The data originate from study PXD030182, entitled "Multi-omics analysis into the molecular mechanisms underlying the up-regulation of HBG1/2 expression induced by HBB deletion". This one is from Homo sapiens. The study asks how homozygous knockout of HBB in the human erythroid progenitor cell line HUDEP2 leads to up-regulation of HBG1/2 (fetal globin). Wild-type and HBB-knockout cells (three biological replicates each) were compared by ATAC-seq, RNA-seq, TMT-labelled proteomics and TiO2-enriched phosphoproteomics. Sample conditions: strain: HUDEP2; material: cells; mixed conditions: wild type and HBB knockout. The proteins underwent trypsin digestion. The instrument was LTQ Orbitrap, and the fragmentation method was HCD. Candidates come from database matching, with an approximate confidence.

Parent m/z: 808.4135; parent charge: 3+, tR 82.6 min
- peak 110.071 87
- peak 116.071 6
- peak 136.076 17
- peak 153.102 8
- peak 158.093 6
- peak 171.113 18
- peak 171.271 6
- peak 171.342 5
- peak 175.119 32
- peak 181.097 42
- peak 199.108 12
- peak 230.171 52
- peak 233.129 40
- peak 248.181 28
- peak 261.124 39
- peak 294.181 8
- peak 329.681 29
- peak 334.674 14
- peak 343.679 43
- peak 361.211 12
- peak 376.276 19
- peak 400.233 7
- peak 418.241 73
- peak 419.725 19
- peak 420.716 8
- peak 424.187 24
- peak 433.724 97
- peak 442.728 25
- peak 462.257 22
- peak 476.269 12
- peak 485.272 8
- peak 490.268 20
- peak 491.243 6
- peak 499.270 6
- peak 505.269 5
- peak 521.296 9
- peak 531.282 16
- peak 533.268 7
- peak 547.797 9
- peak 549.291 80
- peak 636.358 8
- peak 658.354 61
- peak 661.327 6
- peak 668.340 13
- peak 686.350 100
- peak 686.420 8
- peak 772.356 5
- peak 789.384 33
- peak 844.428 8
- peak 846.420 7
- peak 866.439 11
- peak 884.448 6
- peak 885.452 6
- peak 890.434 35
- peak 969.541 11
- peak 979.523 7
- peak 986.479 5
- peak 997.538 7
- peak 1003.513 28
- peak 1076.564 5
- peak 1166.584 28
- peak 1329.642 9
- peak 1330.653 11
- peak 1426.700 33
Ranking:
- [+229.1629]-MTSHPTLPYYLTGAQDGSVR [0.99]
Modifications: a TMT 6/10/11-plex tag on the N-terminus; Formula: C104[13C]4H168N27[15N]O33S; Mass error: +1.4 ppm; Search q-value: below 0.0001; Taxon: Homo sapiens; Observed mass: 2422.219 Da
Fragment annotation: 175.119 (y1), 418.241 (y4), 533.268 (y5), 661.327 (y6), 789.384 (y8), 890.434 (y9), 1003.513 (y10), 1166.584 (y11), 1329.642 (y12), 1426.700 (y13), 361.211 (b1), 462.257 (b2), 549.291 (b3), 686.350 (b4), 343.679 (b4(2+)), 884.448 (b6), 442.728 (b6(2+)), 997.538 (b7), 499.270 (b7(2+)), 547.797 (b8(2+)), 158.093 (y1-17), 400.233 (y4-18), 772.356 (y8-17), 531.282 (b3-18), 668.340 (b4-18), 334.674 (b4-18(2+)), 866.439 (b6-18), 433.724 (b6-18(2+)), 979.523 (b7-18), 490.268 (b7-18(2+)), 521.296 (a3), 658.354 (a4), 969.541 (a7), 171.113 (int. PT-28), 181.097 (int. PT-18), 199.108 (int. PT), 233.129 (int. PY-28), 261.124 (int. PY), 424.187 (int. PYY), 110.071 (imm. H), 136.076 (imm. Y), 230.171 (intact tag), 885.452 (b6 iso1), 1330.653 (y12 iso1)